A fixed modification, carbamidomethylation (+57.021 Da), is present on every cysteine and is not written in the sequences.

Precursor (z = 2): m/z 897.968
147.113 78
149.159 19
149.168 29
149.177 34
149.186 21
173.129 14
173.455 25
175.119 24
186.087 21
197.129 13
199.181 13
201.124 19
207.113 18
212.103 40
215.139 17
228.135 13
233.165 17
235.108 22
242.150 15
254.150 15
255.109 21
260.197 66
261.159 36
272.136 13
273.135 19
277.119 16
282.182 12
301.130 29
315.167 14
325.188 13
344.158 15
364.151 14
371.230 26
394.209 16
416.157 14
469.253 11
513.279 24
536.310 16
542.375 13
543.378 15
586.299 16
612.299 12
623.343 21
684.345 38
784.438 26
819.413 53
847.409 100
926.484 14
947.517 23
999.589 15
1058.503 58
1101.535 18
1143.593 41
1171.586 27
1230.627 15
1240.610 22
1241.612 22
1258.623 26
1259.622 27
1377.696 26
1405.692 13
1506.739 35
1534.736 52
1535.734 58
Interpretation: DRLQGNYPNLSFEIK selected as M+1
Certainty: 0.90
Calculated mass: 1792.9108 Da
Share of listed intensity explained: 70%
Precursor neutral mass: 1793.921 Da (M+1 peak)
Residues the ladder does not order: D1-R2, L3-Q4, G5-N6, P8-N9
Identified fragments:
147.113 78 y1
149.159 19 unknown
149.168 29 unknown
149.177 34 unknown
149.186 21 unknown
173.129 14 LS-CO internal
173.455 25 unknown
175.119 24 unknown
186.087 21 QG internal
197.129 13 unknown
199.181 13 unknown
201.124 19 LS internal
207.113 18 SF-CO internal
212.103 40 PN internal
215.139 17 unknown
228.135 13 NL internal
233.165 17 unknown
235.108 22 SF internal
242.150 15 LQ internal
254.150 15 unknown
255.109 21 b2-NH3
260.197 66 y2
261.159 36 unknown
272.136 13 b2
273.135 19 unknown
277.119 16 FE internal
282.182 12 unknown
301.130 29 unknown
315.167 14 NLS internal
325.188 13 PNL internal
344.158 15 unknown
364.151 14 SFE internal
371.230 26 y3-H2O
394.209 16 unknown
416.157 14 unknown
469.253 11 unknown
513.279 24 b4
536.310 16 y4
542.375 13 unknown
543.378 15 unknown
586.299 16 b10(2+)
612.299 12 unknown
623.343 21 y5
684.345 38 b6
784.438 26 unknown
819.413 53 a7
847.409 100 b7
926.484 14 unknown
947.517 23 y8
999.589 15 unknown
1058.503 58 b9
1101.535 18 unknown
1143.593 41 a10
1171.586 27 b10
1230.627 15 a11
1240.610 22 b11-H2O
1241.612 22 b11-H2O 13C
1258.623 26 b11
1259.622 27 b11 13C
1377.696 26 a12
1405.692 13 b12
1506.739 35 a13
1534.736 52 b13
1535.734 58 b13 13C

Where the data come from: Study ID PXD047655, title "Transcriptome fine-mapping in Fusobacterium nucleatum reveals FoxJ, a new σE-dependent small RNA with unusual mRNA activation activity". The sample analysed here came from Fusobacterium nucleatum subsp. nucleatum ATCC 23726. The sample: strain: ATCC 23726; material: cells; genome: NZ_CP028109.1. Cleavage enzyme: trypsin. Instrument used: Orbitrap Fusion. Fragmentation used: HCD.